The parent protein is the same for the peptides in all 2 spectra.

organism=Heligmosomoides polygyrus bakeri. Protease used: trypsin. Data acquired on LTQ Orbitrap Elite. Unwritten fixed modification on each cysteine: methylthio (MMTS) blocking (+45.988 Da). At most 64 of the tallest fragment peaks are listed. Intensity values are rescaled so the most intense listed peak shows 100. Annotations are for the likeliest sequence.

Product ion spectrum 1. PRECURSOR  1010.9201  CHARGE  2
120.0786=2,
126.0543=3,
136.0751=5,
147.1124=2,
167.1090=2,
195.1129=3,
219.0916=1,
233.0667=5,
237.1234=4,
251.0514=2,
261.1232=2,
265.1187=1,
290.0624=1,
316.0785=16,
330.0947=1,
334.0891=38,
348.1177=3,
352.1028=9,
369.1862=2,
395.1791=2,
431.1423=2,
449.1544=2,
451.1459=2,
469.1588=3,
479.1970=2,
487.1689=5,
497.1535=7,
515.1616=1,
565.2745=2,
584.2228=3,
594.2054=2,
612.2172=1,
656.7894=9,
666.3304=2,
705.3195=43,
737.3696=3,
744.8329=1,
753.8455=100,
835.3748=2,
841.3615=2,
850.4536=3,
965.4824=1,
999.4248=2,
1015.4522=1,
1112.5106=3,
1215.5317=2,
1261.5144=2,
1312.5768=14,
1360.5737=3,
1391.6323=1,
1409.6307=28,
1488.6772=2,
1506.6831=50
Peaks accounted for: [(147.1124, "y1 +K"), (395.1791, "y3 +CV"), (666.3304, "y6 +TGL"), (737.3696, "y7 +A"), (850.4536, "y8 +I"), (965.4824, "y9 +D"), (1215.5317, "y11 +TC"), (1312.5768, "y12 +P"), (656.7894, "y12 2+"), (1409.6307, "y13 +P"), (705.3195, "y13 2+"), (1506.6831, "y14 +P"), (753.8455, "y14 2+"), (835.3748, "y15 2+ +Y"), (251.0514, "b2 +CT"), (352.1028, "b3 +T"), (515.1616, "b4 +Y"), (612.2172, "b5 +P"), (1391.6323, "y13-H2O"), (1488.6772, "y14-H2O"), (744.8329, "y14-H2O 2+"), (334.0891, "b3-H2O"), (497.1535, "b4-H2O"), (594.2054, "b5-H2O"), (487.1689, "a4"), (584.2228, "a5"), (195.1129, "internal PP"), (237.1234, "internal TY-CO"), (261.1232, "internal YP"), (265.1187, "internal TY"), (449.1544, "internal CDIA"), (136.0751, "Imm-Y")]
Best hit: CTTYPPPTCDIATGLCVK (near certain)

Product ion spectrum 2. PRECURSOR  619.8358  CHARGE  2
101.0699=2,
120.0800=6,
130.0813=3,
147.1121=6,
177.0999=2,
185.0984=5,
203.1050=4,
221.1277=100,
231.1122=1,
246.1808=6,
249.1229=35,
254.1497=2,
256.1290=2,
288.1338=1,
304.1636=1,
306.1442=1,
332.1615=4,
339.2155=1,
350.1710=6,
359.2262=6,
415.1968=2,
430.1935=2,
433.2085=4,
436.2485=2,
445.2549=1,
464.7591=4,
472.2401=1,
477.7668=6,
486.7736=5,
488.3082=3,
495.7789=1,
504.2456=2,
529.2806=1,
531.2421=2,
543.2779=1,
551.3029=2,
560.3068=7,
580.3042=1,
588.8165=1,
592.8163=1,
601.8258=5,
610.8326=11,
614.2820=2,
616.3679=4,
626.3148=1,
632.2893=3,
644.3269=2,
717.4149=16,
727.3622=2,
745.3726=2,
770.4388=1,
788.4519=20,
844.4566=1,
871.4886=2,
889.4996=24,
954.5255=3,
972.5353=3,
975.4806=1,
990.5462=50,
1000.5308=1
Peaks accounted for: [(147.1121, "y1 +K"), (246.1808, "y2 +V"), (488.3082, "y4 +EI"), (616.3679, "y5 +Q"), (717.4149, "y6 +T"), (788.4519, "y7 +A"), (889.4996, "y8 +T"), (445.2549, "y8 2+"), (990.5462, "y9 +T"), (495.7789, "y9 2+"), (249.1229, "b2 +TF"), (350.1710, "b3 +T"), (770.4388, "y7-H2O"), (871.4886, "y8-H2O"), (436.2485, "y8-H2O 2+"), (972.5353, "y9-H2O"), (486.7736, "y9-H2O 2+"), (560.3068, "y10-H2O 2+"), (231.1122, "b2-H2O"), (332.1615, "b3-H2O"), (433.2085, "b4-H2O"), (504.2456, "b5-H2O"), (975.4806, "b9-H2O"), (221.1277, "a2"), (610.8326, "p-H2O 2+"), (203.1050, "internal TT"), (430.1935, "internal ATQE"), (472.2401, "internal TQEI"), (101.0699, "Imm-Q"), (120.0800, "Imm-F")]
Best hit: TFTTATQEIVK (near certain)

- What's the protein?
  Venom allergen/ancylostoma secreted protein-like 1 isoform 2 (G4XWW4).

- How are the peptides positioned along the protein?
  CTTYPPPTCDIATGLCVK (216-233), TFTTATQEIVK (367-377).

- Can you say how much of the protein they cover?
  29 of 472 residues (6%).